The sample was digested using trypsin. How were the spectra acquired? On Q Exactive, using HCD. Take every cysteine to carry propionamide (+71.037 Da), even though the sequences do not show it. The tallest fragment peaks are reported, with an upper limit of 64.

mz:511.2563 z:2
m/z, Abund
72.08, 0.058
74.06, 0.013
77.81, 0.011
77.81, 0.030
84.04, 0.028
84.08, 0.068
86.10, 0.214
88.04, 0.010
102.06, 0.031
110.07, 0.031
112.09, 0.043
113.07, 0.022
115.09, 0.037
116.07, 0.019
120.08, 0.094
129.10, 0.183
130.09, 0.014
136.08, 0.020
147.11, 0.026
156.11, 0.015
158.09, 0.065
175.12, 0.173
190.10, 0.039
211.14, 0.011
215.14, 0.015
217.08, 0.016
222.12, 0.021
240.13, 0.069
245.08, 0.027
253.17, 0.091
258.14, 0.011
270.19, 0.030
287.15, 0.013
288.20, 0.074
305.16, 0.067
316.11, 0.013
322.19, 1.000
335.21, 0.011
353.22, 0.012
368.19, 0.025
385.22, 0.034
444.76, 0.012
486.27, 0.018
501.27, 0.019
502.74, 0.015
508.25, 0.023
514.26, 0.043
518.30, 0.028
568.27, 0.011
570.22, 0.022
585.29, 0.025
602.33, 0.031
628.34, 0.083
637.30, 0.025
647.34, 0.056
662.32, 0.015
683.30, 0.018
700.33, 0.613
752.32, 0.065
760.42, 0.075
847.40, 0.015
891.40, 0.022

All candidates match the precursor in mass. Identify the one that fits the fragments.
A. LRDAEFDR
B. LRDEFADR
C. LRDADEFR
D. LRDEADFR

It's D: LRDEADFR. Totals of matched b and y ions: 7 for A, 8 for B, 8 for C and 11 for D.

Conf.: 99%
Annotation: 84.04 imm E-H2O, 86.10 imm L/I, 88.04 imm D, 102.06 imm E, 112.09 imm R-NH3, 120.08 imm F, 158.09 y1-NH3, 175.12 y1, 217.08 internal DE-CO, 245.08 internal DE, 253.17 b2-NH3, 270.19 b2, 305.16 y2-NH3, 316.11 internal DEA, 322.19 y2, 368.19 b3-NH3, 385.22 b3, 486.27 a4, 502.74 prec-NH3 2+, 508.25 y4, 514.26 b4, 568.27 b5-NH3, 585.29 b5, 637.30 y5, 683.30 b6-NH3, 700.33 b6, 752.32 y6, 847.40 b7, 891.40 y7-NH3